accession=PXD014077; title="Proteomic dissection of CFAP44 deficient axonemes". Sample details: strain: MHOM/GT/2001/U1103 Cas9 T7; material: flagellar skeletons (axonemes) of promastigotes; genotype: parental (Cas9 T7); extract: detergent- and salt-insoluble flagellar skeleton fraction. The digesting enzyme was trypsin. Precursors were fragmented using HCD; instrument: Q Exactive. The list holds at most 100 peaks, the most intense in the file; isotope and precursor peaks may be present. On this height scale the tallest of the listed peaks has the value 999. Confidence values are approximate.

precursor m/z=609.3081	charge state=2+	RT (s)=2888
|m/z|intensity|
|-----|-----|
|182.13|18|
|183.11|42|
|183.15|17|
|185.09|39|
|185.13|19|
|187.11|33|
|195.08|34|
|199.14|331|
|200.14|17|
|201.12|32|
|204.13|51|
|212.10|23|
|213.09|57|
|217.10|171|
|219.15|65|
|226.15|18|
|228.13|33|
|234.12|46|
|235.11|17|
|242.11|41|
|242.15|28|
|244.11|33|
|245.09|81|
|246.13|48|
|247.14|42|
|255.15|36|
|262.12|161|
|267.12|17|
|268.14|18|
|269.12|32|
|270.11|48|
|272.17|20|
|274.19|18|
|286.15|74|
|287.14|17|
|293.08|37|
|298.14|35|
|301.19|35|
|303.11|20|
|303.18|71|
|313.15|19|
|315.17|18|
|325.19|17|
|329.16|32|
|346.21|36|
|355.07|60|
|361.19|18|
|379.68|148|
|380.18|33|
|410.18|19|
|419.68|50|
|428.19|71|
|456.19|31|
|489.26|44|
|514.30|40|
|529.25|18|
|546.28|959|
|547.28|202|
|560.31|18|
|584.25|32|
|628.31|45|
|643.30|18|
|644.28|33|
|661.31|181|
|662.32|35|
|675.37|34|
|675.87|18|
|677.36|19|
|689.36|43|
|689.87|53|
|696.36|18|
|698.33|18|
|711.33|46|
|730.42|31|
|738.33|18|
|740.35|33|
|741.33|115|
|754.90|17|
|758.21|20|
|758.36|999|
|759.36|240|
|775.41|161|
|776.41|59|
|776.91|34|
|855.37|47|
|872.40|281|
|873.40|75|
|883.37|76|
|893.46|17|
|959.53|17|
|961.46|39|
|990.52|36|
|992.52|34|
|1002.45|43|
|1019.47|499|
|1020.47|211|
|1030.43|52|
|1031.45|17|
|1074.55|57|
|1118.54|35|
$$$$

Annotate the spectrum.
internal PD-CO	185.09
b2	199.14
internal NP	212.10
internal PD	213.09
internal VF-CO	219.15
internal FN-CO	234.12
internal GW	244.11
internal VF	247.14
internal FN	262.12
internal PDG	270.11
y2-NH3	286.15
y2	303.18
b3	346.21
internal VFN	361.19
y6++	379.68
y6++ isotope	380.18
y7-NH3++	428.19
internal PDGW	456.19
y3	489.26
y4-NH3	529.25
y4	546.28
y4 isotope	547.28
internal PDGWQ	584.25
y5-H2O	643.30
y5-NH3	644.28
y5	661.31
y5 isotope	662.32
y6-H2O	740.35
y6-NH3	741.33
y6	758.36
y6 isotope	759.36
y7-NH3	855.37
y7	872.40
y7 isotope	873.40
y8-NH3	1002.45
y8	1019.47
y8 isotope	1020.47
y9	1118.54

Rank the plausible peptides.
1. VVFNPDGWQR | confident

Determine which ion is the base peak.
Peak at m/z 758.36, assigned y6: the last 6 residues (PDGWQR), charge 1+.

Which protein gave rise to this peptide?
Helicase ATP-binding domain-containing protein (LMXM_03_0690, E9AJV2), residues 926 to 935.

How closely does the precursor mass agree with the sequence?
From the calculated m/z, 609.3067, an error of +2.2 ppm follows.

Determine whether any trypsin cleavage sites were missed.
Zero missed sites.